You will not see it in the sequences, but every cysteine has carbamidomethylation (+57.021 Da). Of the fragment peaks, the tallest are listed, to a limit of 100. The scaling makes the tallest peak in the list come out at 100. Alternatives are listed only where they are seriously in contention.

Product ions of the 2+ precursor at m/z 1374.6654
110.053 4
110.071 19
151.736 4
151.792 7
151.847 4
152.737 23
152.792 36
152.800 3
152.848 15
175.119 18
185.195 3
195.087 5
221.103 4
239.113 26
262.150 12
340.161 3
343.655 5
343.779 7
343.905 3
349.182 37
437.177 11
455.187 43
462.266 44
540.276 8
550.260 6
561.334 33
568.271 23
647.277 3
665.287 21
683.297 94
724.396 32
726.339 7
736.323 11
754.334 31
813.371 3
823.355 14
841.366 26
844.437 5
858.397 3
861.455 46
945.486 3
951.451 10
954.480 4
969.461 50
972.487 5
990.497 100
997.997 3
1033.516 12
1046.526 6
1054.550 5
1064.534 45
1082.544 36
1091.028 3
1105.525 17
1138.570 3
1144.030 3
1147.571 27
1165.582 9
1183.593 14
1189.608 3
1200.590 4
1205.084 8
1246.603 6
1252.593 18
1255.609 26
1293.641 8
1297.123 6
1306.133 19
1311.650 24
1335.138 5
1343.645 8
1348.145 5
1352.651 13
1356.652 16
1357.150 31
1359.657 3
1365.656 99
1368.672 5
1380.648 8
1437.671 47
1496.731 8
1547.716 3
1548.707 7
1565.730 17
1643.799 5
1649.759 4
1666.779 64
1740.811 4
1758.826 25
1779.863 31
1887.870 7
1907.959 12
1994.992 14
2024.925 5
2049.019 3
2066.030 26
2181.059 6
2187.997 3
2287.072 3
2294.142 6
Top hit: HTTDLDASKITQGQFDEHYVLSSR
Est. probability: 99%
Mods: none
Explained intensity: 87%
Taxon: Homo sapiens
Measured neutral mass: 2747.316 Da
Assignments: immonium H 110.071, y1 175.119, b2-H2O 221.103, b2 239.113, y2 262.150, b3 340.161, y3 349.182, b4-H2O 437.177, b4 455.187, y4 462.266, a5 540.276, b5-H2O 550.260, y5 561.334, b5 568.271, b6-H2O 665.287, b6 683.297, y6 724.396, a7 726.339, b7-H2O 736.323, b7 754.334, a8 813.371, b8-H2O 823.355, b8 841.366, y7-NH3 844.437, y7 861.455, b9-H2O 951.451, y16²⁺ 954.480, b9 969.461, y8-H2O 972.487, y8 990.497, y17²⁺ 997.997, y18²⁺ 1033.516, a10 1054.550, b10-H2O 1064.534, b10 1082.544, y19²⁺ 1091.028, y9 1105.525, y20-H2O²⁺ 1138.570, b20²⁺ 1144.030, y20²⁺ 1147.571, b11-H2O 1165.582, b11 1183.593, y21²⁺ 1205.084, y22-H2O²⁺ 1246.603, y10 1252.593, y22²⁺ 1255.609, b12-H2O 1293.641, y23-H2O²⁺ 1297.123, y23²⁺ 1306.133, b12 1311.650, parent-H2O²⁺ 1365.656, b13 1368.672, y11 1380.648, y12 1437.671, b14 1496.731, y13-H2O 1547.716, y13-NH3 1548.707, y13 1565.730, b15 1643.799, y14-NH3 1649.759, y14 1666.779, b16-H2O 1740.811, b16 1758.826, y15 1779.863, b17 1887.870, y16 1907.959, y17 1994.992, b18 2024.925, y18 2066.030, y19 2181.059, b19 2187.997, b20 2287.072, y20 2294.142

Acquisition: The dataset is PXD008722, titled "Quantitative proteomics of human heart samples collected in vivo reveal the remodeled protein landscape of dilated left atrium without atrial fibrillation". This one is from Homo sapiens. The sample: material: right atrium biopsy; clinical group: mitral valve regurgitation; fraction: 3. Digested with trypsin. Spectra were recorded on Q Exactive using HCD fragmentation.